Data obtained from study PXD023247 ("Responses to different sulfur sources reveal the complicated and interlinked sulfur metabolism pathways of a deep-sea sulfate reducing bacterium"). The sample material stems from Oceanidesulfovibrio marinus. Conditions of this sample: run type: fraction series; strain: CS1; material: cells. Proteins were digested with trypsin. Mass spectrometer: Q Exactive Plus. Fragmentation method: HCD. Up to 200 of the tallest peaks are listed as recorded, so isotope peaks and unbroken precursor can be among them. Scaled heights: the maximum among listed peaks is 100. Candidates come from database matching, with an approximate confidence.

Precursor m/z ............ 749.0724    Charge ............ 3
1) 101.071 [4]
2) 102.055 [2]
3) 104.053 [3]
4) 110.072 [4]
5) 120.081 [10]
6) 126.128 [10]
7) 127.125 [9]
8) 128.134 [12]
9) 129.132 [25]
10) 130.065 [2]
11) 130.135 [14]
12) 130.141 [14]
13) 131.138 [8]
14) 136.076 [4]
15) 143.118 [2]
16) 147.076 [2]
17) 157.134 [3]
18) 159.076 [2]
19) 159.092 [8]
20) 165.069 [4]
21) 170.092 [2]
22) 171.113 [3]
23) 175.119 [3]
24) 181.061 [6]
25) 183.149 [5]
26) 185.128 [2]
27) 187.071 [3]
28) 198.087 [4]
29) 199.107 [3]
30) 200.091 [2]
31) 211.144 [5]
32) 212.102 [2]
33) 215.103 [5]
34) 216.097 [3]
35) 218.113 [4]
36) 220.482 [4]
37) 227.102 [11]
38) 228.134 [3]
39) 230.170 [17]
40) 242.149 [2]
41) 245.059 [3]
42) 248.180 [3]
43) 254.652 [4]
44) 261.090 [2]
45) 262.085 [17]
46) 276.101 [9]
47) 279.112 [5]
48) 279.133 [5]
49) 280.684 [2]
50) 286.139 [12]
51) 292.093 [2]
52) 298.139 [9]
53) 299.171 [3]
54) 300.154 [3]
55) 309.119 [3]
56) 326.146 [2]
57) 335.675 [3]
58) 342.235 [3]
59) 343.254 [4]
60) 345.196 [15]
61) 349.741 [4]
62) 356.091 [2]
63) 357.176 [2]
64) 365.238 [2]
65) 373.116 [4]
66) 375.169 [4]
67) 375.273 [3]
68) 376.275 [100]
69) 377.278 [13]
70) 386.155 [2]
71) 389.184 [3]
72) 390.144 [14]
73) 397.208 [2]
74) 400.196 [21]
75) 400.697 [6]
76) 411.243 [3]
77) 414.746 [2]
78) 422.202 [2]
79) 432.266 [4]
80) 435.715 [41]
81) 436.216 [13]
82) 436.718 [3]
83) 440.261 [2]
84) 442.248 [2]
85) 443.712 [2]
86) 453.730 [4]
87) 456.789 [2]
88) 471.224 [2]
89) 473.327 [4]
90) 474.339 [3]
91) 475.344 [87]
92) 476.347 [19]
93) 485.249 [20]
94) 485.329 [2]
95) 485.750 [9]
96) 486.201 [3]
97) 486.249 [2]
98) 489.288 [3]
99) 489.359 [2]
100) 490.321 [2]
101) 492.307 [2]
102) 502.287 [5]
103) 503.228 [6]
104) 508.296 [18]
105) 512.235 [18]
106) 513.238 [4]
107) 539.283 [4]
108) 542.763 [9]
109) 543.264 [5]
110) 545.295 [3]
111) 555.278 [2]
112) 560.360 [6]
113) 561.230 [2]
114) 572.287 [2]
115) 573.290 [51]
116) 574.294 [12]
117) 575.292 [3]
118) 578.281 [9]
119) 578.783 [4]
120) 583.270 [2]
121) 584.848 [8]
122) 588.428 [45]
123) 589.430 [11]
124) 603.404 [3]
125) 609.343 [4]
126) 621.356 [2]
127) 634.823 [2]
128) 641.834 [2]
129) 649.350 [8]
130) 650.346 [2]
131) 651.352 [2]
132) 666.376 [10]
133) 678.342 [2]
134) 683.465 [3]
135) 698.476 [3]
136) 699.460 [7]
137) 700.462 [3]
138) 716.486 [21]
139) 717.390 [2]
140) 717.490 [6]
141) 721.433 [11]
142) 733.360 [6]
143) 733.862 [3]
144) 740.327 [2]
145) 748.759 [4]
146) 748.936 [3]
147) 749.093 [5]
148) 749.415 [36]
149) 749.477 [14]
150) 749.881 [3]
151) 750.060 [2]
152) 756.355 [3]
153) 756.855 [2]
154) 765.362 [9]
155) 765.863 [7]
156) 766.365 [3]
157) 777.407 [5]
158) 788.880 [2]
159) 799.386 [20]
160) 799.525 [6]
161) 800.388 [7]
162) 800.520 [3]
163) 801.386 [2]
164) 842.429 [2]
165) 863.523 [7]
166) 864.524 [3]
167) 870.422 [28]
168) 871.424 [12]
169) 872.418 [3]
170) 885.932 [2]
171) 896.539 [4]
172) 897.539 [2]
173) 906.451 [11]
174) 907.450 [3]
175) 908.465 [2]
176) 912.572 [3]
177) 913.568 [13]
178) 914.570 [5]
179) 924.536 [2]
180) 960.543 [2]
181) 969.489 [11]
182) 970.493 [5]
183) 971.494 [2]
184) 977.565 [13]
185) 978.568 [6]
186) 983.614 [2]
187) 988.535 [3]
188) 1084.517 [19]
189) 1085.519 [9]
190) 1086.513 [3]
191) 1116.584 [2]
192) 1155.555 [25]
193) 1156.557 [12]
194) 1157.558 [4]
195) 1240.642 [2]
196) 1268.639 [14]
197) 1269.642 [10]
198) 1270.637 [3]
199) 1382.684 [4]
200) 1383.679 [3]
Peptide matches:
* (tmt)-DPMPEAVDAINM(ox)QLVK(tmt), probability 99%
Modified residues: a TMT 6/10/11-plex tag on the N-terminus, oxidation on M12 and a TMT 6/10/11-plex tag on K16
Formula: C92[13C]8H167N21[15N]2O30S2
Calculated mass: 2244.1900 Da
Precursor mass error: +2.4 ppm
Share of listed intensity explained: 62%
Bonds covered: 14 of 15
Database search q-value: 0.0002
Protein: Uncharacterized protein (E8L03_18490, A0ABX6NJM2)
Protein positions: 114-129
Ions assigned:
376.275	y1
475.344	y2
588.428	y3
716.486	y4
863.523	y5
432.266	y5^2
977.565	y6
489.288	y6^2
345.196	b1
442.248	b2
573.290	b3
799.386	b5
870.422	b6
969.489	b7
1084.517	b8
1155.555	b9
1268.639	b10
1382.684	b11
698.476	y4-H2O
699.460	y4-NH3
799.525	y5-CH4SO
913.568	y6-CH4SO
960.543	y6-NH3
555.278	b3-H2O
545.295	a3
842.429	a6
1240.642	a10
143.118	AV-CO internal
157.134	AI-CO internal
159.076	DA-CO internal
171.113	AV internal
185.128	AI internal
187.071	DA internal
199.107	PE-CO internal
215.103	VD internal
227.102	PE internal
228.134	IN internal
242.149	QL internal
262.085	NM(ox) internal
276.101	M(ox)Q internal
286.139	AVD internal
298.139	PEA internal
299.171	AIN internal
300.154	EAV internal
357.176	AVDA internal
375.169	INM(ox) internal
389.184	M(ox)QL internal
390.144	NM(ox)Q internal
397.208	PEAV internal
503.228	INM(ox)Q internal
512.235	PEAVD internal
583.270	PEAVDA internal
101.071	immonium Q
102.055	immonium E
104.053	immonium M
230.170	whole tag
126.128	reporter
127.125	reporter
128.134	reporter
129.132	reporter
130.135	reporter
130.141	reporter
131.138	reporter
377.278	y1+i
476.347	y2+i
513.238	PEAVD internal+i
574.294	b3+i
575.292	b3+2i
589.430	y3+i
700.462	y4-NH3+i
717.490	y4+i
800.388	b5+i
801.386	b5+2i
864.524	y5+i
871.424	b6+i
914.570	y6-CH4SO+i
970.493	b7+i
971.494	b7+2i
978.568	y6+i
1085.519	b8+i
1086.513	b8+2i
1156.557	b9+i
1157.558	b9+2i
1269.642	b10+i
1270.637	b10+2i
1383.679	b11+i